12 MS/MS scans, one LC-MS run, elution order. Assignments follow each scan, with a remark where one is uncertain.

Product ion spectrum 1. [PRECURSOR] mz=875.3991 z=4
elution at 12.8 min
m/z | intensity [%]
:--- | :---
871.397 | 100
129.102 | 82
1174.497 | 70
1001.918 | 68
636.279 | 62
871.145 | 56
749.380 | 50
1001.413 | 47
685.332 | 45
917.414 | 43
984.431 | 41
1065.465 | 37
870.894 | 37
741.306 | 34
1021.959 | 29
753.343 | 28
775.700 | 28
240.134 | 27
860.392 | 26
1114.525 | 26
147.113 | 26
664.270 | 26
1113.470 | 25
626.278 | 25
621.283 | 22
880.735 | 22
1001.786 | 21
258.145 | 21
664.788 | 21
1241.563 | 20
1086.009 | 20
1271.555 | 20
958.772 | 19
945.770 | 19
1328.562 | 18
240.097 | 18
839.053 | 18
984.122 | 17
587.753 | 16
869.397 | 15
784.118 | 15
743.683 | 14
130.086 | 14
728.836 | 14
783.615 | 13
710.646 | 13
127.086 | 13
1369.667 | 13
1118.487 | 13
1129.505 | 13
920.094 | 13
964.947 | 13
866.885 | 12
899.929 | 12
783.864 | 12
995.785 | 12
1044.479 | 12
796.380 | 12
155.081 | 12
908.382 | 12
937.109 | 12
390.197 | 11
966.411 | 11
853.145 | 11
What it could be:
1. (pyro)-QQEKEDKDEKKKGEDEDKGPPC(cam)GPVNC(cam)NEK (0.99)
PTMs: cyclisation to pyroglutamate on the N-terminus, carbamidomethylation on C22 and carbamidomethylation on C27 | Intensity explained: 84% | Cleavages seen: 20 of 29 | Taxon: Homo sapiens | Observed mass: 3497.567 Da | Order not fixed by the main ion series: Q1-Q2, E3-E5, G13-E14, E16-D17, P21-C22, P24-V25, N26-C27, N28-E29
Fragment matches: GP-CO internal at 127.086, y1-H2O at 129.102, y1-NH3 at 130.086, y1 at 147.113, GP internal at 155.081, b2 at 240.097, y2-H2O at 258.145, y3 at 390.197, y10++ at 587.753, b10++ at 621.283, b5 at 626.278, y11++ at 636.279, y5 at 664.270, y12++ at 664.788, b11++ at 685.332, y19+++ at 710.646, y13++ at 728.836, b6 at 741.306, b12++ at 749.380, y20+++ at 753.343, b20+++ at 775.700, y22+++ at 839.053, y7 at 860.392, b7 at 869.397, parent-H2O++++ at 870.894, parent-NH3++++ at 871.145, parent-NH3++++ isotope at 871.397, b15++ at 899.929, y16++ at 908.382, y8 at 917.414, y24+++ at 920.094, b25+++ at 945.770, b8-H2O at 966.411, b8 at 984.431, y18++ at 1001.413, y18++ isotope at 1001.918, b17++ at 1021.959, y19++ at 1065.465, b18++ at 1086.009, b9 at 1113.470, b19++ at 1114.525, y20++ at 1129.505, y10 at 1174.497, b10 at 1241.563, y11 at 1271.555, y12 at 1328.562, b11 at 1369.667

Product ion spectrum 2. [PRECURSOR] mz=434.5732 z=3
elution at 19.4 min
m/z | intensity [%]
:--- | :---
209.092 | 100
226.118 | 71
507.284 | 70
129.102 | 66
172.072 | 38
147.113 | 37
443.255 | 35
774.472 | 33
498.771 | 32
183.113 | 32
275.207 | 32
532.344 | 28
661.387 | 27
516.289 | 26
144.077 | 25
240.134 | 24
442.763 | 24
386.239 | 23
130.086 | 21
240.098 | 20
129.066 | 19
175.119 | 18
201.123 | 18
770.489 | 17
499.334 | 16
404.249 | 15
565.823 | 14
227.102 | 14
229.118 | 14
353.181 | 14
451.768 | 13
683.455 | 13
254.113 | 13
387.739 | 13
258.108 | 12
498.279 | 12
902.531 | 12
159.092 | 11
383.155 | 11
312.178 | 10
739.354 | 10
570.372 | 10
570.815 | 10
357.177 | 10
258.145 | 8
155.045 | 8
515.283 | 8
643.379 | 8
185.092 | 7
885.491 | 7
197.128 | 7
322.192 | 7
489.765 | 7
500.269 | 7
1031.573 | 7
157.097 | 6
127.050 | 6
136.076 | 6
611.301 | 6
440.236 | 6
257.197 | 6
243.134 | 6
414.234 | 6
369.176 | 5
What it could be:
1. (carb)-QVEQLEKEKK (0.99)
PTMs: carbamylation on the N-terminus | Intensity explained: 60% | Cleavages seen: 9 of 9 | Taxon: Homo sapiens | Observed mass: 1300.698 Da | Order not fixed by the main ion series: none
Fragment matches: y1-H2O at 129.102, y1-NH3 at 130.086, a1 at 144.077, y1 at 147.113, b1 at 172.072, VE-CO internal at 201.123, VE internal at 229.118, EQ-H2O internal at 240.098, EK-H2O internal at 240.134, LE internal at 243.134, b2-NH3 at 254.113, y2-H2O at 257.197, EQ internal at 258.108, EK internal at 258.145, y2 at 275.207, y5-H2O++ at 322.192, VEQ internal at 357.177, b3-NH3 at 383.155, y3-H2O at 386.239, y6++ at 387.739, y3 at 404.249, y7-H2O++ at 442.763, y7-NH3++ at 443.255, y7++ at 451.768, LEKE internal at 500.269, y8-H2O++ at 507.284, EKEK internal at 515.283, y8++ at 516.289, y4 at 532.344, y9++ at 565.823, y5-H2O at 643.379, y5 at 661.387, y6 at 774.472, y7 at 902.531, y8 at 1031.573

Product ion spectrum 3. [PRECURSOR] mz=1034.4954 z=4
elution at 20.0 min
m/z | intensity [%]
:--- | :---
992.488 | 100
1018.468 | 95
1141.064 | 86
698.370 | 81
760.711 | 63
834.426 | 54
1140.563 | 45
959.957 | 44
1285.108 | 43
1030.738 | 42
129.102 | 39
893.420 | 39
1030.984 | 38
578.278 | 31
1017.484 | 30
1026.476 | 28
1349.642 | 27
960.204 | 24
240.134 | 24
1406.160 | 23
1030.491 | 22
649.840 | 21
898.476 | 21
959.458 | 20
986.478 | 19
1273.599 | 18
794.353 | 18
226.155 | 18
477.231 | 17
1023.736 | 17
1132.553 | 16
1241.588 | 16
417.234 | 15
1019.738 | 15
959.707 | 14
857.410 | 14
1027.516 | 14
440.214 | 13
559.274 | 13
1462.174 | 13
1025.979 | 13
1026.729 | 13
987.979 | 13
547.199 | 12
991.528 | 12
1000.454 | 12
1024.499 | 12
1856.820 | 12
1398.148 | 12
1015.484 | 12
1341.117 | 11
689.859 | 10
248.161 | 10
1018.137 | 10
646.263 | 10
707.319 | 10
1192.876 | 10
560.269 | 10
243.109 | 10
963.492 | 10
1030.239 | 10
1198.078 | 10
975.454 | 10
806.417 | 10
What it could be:
1. (carb)-EKPKEVAENQQNQSSDPEEEKGSQPPPAAESQSSLRR (0.85)
PTMs: carbamylation on the N-terminus | Intensity explained: 48% | Cleavages seen: 12 of 36 | Taxon: Homo sapiens | Observed mass: 4133.952 Da | Order not fixed by the main ion series: E1-K2, P3-Q11, N12-Q13, P17-E18, G22-Q24, P26-E30, S31-R37
Fragment matches: PAA internal at 240.134, y7++ at 417.234, y12++ at 649.840, y13-NH3++ at 689.859, y13++ at 698.370, y21+++ at 760.711, y16++ at 834.426, y17++ at 898.476, y35++++ at 959.458, y35++++ isotope at 959.707, y35++++ 2nd isotope at 959.957, y35++++ 3rd isotope at 960.204, y19++ at 1027.516, parent-NH3++++ at 1030.239, parent-NH3++++ isotope at 1030.491, parent-NH3++++ 2nd isotope at 1030.738, parent-NH3++++ 3rd isotope at 1030.984, y21++ at 1140.563, y21++ isotope at 1141.064, y22++ at 1198.078, y23++ at 1241.588, y24++ at 1285.108, y26++ at 1406.160

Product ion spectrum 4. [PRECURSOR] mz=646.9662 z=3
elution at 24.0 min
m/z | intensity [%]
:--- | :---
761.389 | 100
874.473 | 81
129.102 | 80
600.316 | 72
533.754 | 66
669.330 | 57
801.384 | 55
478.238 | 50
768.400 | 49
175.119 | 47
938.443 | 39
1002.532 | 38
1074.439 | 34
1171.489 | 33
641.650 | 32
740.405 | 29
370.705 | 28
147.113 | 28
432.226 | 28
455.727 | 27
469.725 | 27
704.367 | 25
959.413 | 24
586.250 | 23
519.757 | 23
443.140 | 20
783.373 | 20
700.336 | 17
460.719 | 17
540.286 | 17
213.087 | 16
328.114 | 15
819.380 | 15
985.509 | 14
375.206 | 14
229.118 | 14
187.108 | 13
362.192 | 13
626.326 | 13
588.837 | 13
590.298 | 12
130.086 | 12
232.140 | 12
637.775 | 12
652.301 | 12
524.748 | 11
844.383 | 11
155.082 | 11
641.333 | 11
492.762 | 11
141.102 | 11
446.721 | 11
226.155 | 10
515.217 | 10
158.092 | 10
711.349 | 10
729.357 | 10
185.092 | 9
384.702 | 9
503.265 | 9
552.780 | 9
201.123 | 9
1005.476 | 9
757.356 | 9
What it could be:
1. (carb)-KRPDEVPDDDEPAGPMK (0.98)
PTMs: carbamylation on the N-terminus | Intensity explained: 38% | Cleavages seen: 12 of 16 | Taxon: Homo sapiens | Observed mass: 1937.877 Da | Order not fixed by the main ion series: K1-D4, P15-M16
Fragment matches: y1-H2O at 129.102, y1-NH3 at 130.086, y1 at 147.113, PDD internal at 328.114, y3 at 375.206, b6++ at 384.702, y4 at 432.226, PDDD internal at 443.140, y5 at 503.265, b4 at 540.286, y11++ at 586.250, y6 at 600.316, a5 at 641.333, b5-NH3 at 652.301, b5 at 669.330, y7-H2O at 711.349, y7 at 729.357, a6 at 740.405, b6 at 768.400, y8 at 844.383, y9 at 959.413, y10 at 1074.439, y11 at 1171.489

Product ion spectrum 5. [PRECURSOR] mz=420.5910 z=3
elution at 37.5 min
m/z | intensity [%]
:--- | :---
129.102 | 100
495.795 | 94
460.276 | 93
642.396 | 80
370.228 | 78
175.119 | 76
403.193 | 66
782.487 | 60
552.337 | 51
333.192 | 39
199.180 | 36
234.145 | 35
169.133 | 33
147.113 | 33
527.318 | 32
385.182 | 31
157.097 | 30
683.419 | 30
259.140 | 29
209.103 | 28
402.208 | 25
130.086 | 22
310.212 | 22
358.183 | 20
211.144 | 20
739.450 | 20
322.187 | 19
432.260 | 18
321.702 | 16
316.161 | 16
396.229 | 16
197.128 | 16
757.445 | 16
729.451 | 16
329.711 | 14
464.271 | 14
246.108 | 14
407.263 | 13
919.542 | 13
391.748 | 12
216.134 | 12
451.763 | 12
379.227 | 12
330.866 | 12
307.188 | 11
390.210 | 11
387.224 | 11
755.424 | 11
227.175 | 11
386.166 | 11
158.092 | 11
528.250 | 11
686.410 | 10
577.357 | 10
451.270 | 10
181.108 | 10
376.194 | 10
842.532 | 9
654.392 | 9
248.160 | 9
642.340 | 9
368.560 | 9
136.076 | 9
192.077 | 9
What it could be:
1. (carb)-LLAHVRPPVSK (0.99)
PTMs: carbamylation on the N-terminus | Intensity explained: 43% | Cleavages seen: 8 of 10 | Taxon: Homo sapiens | Observed mass: 1258.751 Da | Order not fixed by the main ion series: P7-V9
Fragment matches: a1 at 129.102, y1-NH3 at 130.086, y1 at 147.113, b1 at 157.097, y2-H2O at 216.134, y2 at 234.145, y8+++ at 307.188, LAH internal at 322.187, y9+++ at 330.866, y10+++ at 368.560, y7++ at 391.748, y8-H2O++ at 451.270, y8-NH3++ at 451.763, y8++ at 460.276, AHVR internal at 464.271, y9++ at 495.795, y5 at 527.318, y10++ at 552.337, y6 at 683.419, y7 at 782.487, y8 at 919.542

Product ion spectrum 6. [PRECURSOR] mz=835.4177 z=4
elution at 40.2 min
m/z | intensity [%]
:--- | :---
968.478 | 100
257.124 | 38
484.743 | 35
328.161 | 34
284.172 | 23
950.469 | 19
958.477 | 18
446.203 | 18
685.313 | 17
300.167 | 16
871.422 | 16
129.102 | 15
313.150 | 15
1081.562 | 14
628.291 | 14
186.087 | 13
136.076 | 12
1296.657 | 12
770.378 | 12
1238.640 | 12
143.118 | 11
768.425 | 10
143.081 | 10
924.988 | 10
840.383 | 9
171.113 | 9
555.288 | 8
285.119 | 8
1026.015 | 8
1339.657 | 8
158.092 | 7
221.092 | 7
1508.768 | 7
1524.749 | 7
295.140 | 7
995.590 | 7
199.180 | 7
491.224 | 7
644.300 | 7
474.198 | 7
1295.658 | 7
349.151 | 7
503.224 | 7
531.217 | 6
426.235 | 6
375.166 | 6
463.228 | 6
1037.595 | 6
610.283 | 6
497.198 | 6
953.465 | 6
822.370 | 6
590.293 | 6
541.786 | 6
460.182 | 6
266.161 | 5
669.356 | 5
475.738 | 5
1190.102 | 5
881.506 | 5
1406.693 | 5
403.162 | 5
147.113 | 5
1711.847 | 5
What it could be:
1. AANAYGISDPSQISDPVKTQDVLPTSQGVDHK (0.99)
PTMs: none | Intensity explained: 78% | Cleavages seen: 19 of 31 | Taxon: Homo sapiens | Observed mass: 3337.642 Da | Order not fixed by the main ion series: G6-I7, S8-D9, S11-I13, S14-D15, P16-K18, D21-V22, S26-Q27, G28-D30
Fragment matches: y1-H2O at 129.102, imm(Y) at 136.076, b2 at 143.081, GI-CO internal at 143.118, y1 at 147.113, AN-CO internal at 158.092, GI internal at 171.113, AN internal at 186.087, YG internal at 221.092, b3 at 257.124, y2-H2O at 266.161, y2 at 284.172, PSQ-H2O internal at 295.140, a4 at 300.167, PSQ internal at 313.150, b4 at 328.161, NAY internal at 349.151, PSQI internal at 426.235, a5 at 463.228, b5-NH3 at 474.198, y9-H2O++ at 475.738, y9++ at 484.743, b5 at 491.224, b6-NH3 at 531.217, y5 at 555.288, PSQISD internal at 628.291, b7-NH3 at 644.300, PVKTQD internal at 669.356, y7 at 770.378, y8 at 871.422, y17++ at 924.988, y9-H2O at 950.469, b19++ at 958.477, y9 at 968.478, y19++ at 1026.015, y10 at 1081.562, y22++ at 1190.102, y23++ at 1238.640, y12 at 1295.658, y25++ at 1339.657, y13-NH3 at 1406.693, y14 at 1524.749

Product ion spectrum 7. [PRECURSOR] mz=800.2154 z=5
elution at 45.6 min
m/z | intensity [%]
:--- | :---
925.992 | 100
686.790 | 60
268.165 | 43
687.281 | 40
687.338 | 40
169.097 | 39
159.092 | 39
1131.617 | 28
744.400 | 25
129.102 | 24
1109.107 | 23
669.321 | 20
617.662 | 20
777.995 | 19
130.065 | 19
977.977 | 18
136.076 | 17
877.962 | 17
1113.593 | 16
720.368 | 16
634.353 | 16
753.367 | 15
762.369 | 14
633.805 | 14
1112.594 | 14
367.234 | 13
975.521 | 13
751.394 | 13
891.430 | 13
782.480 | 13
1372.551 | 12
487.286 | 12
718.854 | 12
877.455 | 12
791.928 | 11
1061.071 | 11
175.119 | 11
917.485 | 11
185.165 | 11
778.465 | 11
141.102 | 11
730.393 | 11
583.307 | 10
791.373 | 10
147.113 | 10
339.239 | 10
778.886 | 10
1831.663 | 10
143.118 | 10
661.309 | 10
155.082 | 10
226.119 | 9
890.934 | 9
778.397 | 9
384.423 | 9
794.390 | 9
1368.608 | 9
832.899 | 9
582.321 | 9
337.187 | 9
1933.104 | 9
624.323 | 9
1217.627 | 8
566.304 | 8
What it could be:
1. (carb)-KINNAHTIGC(cam)NAVSWAPAVVPGSLIDHPSGQKPNYIK (0.90)
PTMs: carbamylation on the N-terminus and carbamidomethylation on C10 | Intensity explained: 52% | Cleavages seen: 11 of 36 | Taxon: Homo sapiens | Observed mass: 3996.041 Da | Order not fixed by the main ion series: K1-N11, W15-A16, P17-V19, G22-H27, P28-K32, P33-I36
Fragment matches: y1-H2O at 129.102, imm(Y) at 136.076, AP-CO internal at 141.102, y1 at 147.113, PG internal at 155.082, imm(W) at 159.092, AP internal at 169.097, b2-NH3 at 268.165, PAVV internal at 367.234, y10++ at 566.304, PGSLID internal at 583.307, y17+++ at 617.662, b11++ at 633.805, y5 at 634.353, b12++ at 669.321, b13++ at 718.854, b14-H2O++ at 753.367, b14++ at 762.369, y16++ at 877.455, y16++ isotope at 877.962, b16++ at 890.934, b16++ isotope at 891.430, b8-H2O at 917.485, y17++ at 925.992, y18++ at 975.521, y21++ at 1109.107, y10-H2O at 1113.593, y10 at 1131.617

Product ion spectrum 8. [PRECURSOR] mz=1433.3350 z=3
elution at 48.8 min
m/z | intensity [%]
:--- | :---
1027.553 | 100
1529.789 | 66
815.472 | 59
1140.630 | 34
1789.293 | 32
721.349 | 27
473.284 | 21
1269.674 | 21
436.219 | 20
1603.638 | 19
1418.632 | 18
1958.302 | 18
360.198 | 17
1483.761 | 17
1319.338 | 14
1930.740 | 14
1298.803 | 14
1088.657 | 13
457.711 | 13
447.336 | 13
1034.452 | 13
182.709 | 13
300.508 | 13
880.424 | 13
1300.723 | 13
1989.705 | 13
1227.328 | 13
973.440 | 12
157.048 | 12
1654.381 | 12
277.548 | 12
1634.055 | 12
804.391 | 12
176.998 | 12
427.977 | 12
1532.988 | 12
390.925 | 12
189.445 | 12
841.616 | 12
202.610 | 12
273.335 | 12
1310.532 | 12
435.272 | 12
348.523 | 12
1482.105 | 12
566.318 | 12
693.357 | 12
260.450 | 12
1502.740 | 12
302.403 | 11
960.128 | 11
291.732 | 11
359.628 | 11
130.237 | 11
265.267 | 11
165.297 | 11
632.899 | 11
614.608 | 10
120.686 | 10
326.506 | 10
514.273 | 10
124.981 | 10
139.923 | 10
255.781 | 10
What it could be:
1. YGSGVSGIPYGQPKQENDFNPDEC(cam)QPYELPDGSVVINAR at M+1 (0.50)
Observed mass: 4296.983 Da (M+1 peak)
Fragment matches: y3 at 360.198, y4 at 473.284, y10++ at 514.273, a8 at 693.357, b8 at 721.349, y8 at 815.472, y10 at 1027.553, y11 at 1140.630, y12 at 1269.674, b15-NH3 at 1502.740, y14 at 1529.789

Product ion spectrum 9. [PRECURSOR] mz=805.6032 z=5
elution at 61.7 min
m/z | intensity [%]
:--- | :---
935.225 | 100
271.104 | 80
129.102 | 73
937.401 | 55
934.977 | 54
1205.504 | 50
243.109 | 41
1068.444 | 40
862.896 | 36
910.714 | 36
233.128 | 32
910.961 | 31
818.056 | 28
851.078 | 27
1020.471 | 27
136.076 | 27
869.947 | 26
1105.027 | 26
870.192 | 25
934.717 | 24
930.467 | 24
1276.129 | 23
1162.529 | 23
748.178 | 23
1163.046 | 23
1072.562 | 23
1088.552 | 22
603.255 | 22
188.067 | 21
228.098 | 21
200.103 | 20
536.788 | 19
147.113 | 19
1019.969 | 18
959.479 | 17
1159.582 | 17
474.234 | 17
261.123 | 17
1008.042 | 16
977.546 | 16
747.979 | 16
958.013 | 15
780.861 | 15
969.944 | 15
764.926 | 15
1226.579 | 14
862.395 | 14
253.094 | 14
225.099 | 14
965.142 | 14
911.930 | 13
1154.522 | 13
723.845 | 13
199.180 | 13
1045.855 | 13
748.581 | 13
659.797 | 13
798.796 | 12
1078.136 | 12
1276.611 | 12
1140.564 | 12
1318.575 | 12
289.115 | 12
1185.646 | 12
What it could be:
1. (carb)-GSTPYGGVKLEDLIVKDGLTDVYNKIHMGSC(cam)AENTAK (0.90)
PTMs: carbamylation on the N-terminus and carbamidomethylation on C31 | Intensity explained: 47% | Cleavages seen: 16 of 36 | Taxon: Homo sapiens | Observed mass: 4022.980 Da | Order not fixed by the main ion series: G1-S2, P4-I14, G18-L19, T20-D21, G29-A36
Fragment matches: y1-H2O at 129.102, imm(Y) at 136.076, y1 at 147.113, b2 at 188.067, a3 at 261.123, b3-H2O at 271.104, b3 at 289.115, PYGGV internal at 474.234, y11++ at 603.255, y12++ at 659.797, y13++ at 723.845, y34^5 at 747.979, y34^5 isotope at 748.178, y14++ at 780.861, y22+++ at 818.056, y23+++ at 851.078, y15++ at 862.395, y16++ at 911.930, y9 at 937.401, y18++ at 1019.969, y18++ isotope at 1020.471, y10 at 1068.444, y20++ at 1105.027, y21++ at 1162.529, y11 at 1205.504, y22++ at 1226.579, y23++ at 1276.129, y12 at 1318.575

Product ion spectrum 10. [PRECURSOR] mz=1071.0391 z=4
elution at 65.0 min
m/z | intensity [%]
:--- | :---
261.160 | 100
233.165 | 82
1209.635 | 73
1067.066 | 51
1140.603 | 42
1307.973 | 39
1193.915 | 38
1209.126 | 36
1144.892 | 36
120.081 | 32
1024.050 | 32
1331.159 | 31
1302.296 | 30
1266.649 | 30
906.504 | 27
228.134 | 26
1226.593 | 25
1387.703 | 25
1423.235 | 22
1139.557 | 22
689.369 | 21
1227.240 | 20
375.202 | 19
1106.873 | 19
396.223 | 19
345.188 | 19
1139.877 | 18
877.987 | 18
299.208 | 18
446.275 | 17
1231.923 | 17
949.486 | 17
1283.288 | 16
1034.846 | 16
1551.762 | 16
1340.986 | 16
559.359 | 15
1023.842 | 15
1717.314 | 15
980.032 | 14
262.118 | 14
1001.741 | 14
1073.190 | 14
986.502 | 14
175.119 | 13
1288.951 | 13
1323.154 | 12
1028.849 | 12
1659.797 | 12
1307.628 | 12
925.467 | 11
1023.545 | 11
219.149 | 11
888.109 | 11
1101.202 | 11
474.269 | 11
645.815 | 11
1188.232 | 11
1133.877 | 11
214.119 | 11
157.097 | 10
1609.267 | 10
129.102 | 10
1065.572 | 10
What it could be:
1. LFVGGLNFNTDEQALEDHFSSFGPISEVVVVKDRETQR at M+1 (0.90)
PTMs: none | Intensity explained: 70% | Cleavages seen: 22 of 37 | Taxon: Homo sapiens | Observed mass: 4280.127 Da (M+1 peak) | Order not fixed by the main ion series: L1-F2, V3-G5, P24-D33, R34-Q37
Fragment matches: imm(F) at 120.081, VG-CO internal at 129.102, VG internal at 157.097, y1 at 175.119, VGG internal at 214.119, LN internal at 228.134, a2 at 233.165, b2 at 261.160, NF internal at 262.118, y5++ at 345.188, LNF internal at 375.202, a5 at 446.275, b5 at 474.269, y5 at 689.369, y15++ at 877.987, y16++ at 906.504, y24+++ at 925.467, y17++ at 980.032, y18++ at 1023.545, y18++ isotope at 1024.050, y27+++ at 1034.846, y19++ at 1067.066, y28+++ at 1073.190, y29+++ at 1106.873, y20++ at 1140.603, y30+++ at 1144.892, y31+++ at 1193.915, y21++ at 1209.126, y21++ isotope at 1209.635, y32+++ at 1231.923, y22++ at 1266.649, b12 at 1307.628, y23++ at 1331.159, y24++ at 1387.703, y25++ at 1423.235, y27++ at 1551.762, y28++ at 1609.267, y29++ at 1659.797

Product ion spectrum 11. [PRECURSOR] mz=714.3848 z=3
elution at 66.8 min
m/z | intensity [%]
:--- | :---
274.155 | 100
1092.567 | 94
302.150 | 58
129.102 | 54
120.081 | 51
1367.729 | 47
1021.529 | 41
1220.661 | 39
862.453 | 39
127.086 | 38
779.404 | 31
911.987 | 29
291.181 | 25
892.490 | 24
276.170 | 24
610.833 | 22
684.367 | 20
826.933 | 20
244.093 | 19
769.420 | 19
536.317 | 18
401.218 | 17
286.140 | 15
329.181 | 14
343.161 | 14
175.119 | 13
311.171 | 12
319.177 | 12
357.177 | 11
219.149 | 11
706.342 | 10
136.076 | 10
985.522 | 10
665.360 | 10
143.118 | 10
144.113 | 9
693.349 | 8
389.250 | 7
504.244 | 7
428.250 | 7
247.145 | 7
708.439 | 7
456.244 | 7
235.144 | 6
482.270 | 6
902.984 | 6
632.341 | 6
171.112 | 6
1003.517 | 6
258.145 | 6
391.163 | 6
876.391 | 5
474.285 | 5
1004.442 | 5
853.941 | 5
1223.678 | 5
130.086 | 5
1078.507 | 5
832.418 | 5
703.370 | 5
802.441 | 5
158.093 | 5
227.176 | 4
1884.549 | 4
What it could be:
1. (carb)-KFVADGIFKAELNEFLTR (0.99)
PTMs: carbamylation on the N-terminus | Intensity explained: 72% | Cleavages seen: 15 of 17 | Taxon: Homo sapiens | Observed mass: 2140.133 Da | Order not fixed by the main ion series: G6-I7, L16-T17
Fragment matches: imm(F) at 120.081, VA-CO internal at 143.118, a1 at 144.113, y1-NH3 at 158.093, VA internal at 171.112, y1 at 175.119, FV-CO internal at 219.149, NE internal at 244.093, FV internal at 247.145, FK internal at 276.170, VAD internal at 286.140, a2 at 291.181, b2-NH3 at 302.150, KAE-H2O internal at 311.171, b2 at 319.177, KAE internal at 329.181, VADG internal at 343.161, ELN internal at 357.177, y3 at 389.250, NEF internal at 391.163, b3-NH3 at 401.218, LNEF internal at 504.244, y4 at 536.317, y10++ at 610.833, y5 at 665.360, y11++ at 684.367, y13++ at 769.420, y6 at 779.404, y14++ at 826.933, y15-NH3++ at 853.941, y15++ at 862.453, y7 at 892.490, y16-H2O++ at 902.984, y16++ at 911.987, y17++ at 985.522, y8-H2O at 1003.517, y8 at 1021.529, y9 at 1092.567, y10 at 1220.661, y11 at 1367.729

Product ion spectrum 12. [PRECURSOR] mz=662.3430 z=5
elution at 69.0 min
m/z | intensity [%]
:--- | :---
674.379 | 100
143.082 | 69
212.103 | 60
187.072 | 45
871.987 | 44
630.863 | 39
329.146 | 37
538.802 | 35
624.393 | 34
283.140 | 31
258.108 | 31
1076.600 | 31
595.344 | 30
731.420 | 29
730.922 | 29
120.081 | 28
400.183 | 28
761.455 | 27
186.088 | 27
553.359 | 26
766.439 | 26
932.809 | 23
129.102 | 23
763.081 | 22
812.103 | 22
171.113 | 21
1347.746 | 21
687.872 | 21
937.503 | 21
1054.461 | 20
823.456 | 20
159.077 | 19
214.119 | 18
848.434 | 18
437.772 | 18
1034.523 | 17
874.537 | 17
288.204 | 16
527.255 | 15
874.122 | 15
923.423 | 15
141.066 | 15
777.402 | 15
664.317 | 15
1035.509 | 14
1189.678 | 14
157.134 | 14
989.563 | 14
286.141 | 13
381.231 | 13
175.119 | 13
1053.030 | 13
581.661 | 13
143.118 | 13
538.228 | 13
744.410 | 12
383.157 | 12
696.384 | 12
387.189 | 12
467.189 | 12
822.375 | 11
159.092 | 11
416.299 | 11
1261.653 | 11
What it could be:
1. (ac)-VADALTNAVAHVDDMPNALSALSDLHAHKLR (0.99)
PTMs: acetylation on the N-terminus | Intensity explained: 64% | Cleavages seen: 18 of 30 | Taxon: Homo sapiens | Observed mass: 3306.679 Da | Order not fixed by the main ion series: V1-L5, T6-D14
Fragment matches: SA-H2O internal at 141.066, AV-CO internal at 143.118, SA internal at 159.077, AV internal at 171.113, y1 at 175.119, NA internal at 186.088, AD internal at 187.072, PN internal at 212.103, ADA internal at 258.108, PNA internal at 283.140, y2 at 288.204, y6++ at 381.231, ALSD internal at 387.189, y3 at 416.299, y7++ at 437.772, HVDD internal at 467.189, y9++ at 538.802, y4 at 553.359, y16+++ at 581.661, y10++ at 595.344, y5 at 624.393, y11++ at 630.863, y12++ at 674.379, y13++ at 730.922, y13++ isotope at 731.420, y6 at 761.455, y14++ at 766.439, y15++ at 823.456, y16++ at 871.987, y7 at 874.537, y26+++ at 932.809, y17++ at 937.503, y8 at 989.563, y9 at 1076.600, y10 at 1189.678, y12 at 1347.746

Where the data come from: The sample analysed here came from Homo sapiens. Conditions of this sample: clinical group: histologically normal; time: fetal; material: testis; extract: basic reversed-phase peptide fractionation; method: basic reversed-phase fractionation, LTQ Orbitrap Elite; fraction: 01. Protease: trypsin. The peptide ions were fragmented by HCD.